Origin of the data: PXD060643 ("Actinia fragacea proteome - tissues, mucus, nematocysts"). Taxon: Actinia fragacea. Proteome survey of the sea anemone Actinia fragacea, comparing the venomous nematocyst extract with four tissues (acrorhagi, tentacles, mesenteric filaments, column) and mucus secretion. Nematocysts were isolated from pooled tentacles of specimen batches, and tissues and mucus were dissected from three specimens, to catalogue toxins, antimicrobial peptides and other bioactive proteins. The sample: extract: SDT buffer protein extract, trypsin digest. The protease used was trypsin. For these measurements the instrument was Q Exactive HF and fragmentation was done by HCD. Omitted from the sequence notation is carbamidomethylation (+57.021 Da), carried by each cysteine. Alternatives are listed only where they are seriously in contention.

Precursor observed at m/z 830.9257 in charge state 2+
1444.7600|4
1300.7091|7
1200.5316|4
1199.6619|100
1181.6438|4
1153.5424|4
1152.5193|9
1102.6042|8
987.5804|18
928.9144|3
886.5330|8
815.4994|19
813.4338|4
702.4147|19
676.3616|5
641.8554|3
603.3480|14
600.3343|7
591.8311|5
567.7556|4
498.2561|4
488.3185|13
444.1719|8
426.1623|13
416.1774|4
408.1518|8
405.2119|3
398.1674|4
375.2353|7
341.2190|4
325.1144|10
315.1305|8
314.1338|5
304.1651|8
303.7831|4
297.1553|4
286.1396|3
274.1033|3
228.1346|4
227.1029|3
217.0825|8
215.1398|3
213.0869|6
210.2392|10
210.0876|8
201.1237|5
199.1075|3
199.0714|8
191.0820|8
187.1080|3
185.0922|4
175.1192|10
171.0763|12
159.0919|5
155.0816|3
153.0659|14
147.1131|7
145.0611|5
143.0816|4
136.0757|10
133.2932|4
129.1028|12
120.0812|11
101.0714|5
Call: ESGSTPDTALVDLSLR [99%]
Monoisotopic mass: 1659.8315 Da; Source protein: Trichohyalin-like isoform X1 (LOC116302387, A0A6P8IMB6)
Annotated peaks:
1444.7600|4 [y14]
1300.7091|7 [y12]
1200.5316|4 [?]
1199.6619|100 [y11]
1181.6438|4 [y11-H2O]
1153.5424|4 [?]
1152.5193|9 [?]
1102.6042|8 [y10]
987.5804|18 [y9]
928.9144|3 [?]
886.5330|8 [y8]
815.4994|19 [y7]
813.4338|4 [?]
702.4147|19 [y6]
676.3616|5 [?]
641.8554|3 [y12-H2O^2]
603.3480|14 [y5]
600.3343|7 [y11^2]
591.8311|5 [?]
567.7556|4 [?]
498.2561|4 [int PDTAL]
488.3185|13 [y4]
444.1719|8 [b5-H2O]
426.1623|13 [?]
416.1774|4 [?]
408.1518|8 [?]
405.2119|3 [?]
398.1674|4 [?]
375.2353|7 [y3]
341.2190|4 [?]
325.1144|10 [?]
315.1305|8 [?]
314.1338|5 [int TPD]
304.1651|8 [?]
303.7831|4 [?]
297.1553|4 [?]
286.1396|3 [int STP]
274.1033|3 [b3]
228.1346|4 [?]
227.1029|3 [?]
217.0825|8 [b2]
215.1398|3 [?]
213.0869|6 [int PD]
210.2392|10 [?]
210.0876|8 [?]
201.1237|5 [int LS]
199.1075|3 [int TP]
199.0714|8 [b2-H2O]
191.0820|8 [?]
187.1080|3 [?]
185.0922|4 [int PD-CO]
175.1192|10 [y1]
171.0763|12 [?]
159.0919|5 [?]
155.0816|3 [?]
153.0659|14 [?]
147.1131|7 [?]
145.0611|5 [int SG]
143.0816|4 [?]
136.0757|10 [?]
133.2932|4 [?]
129.1028|12 [?]
120.0812|11 [?]
101.0714|5 [?]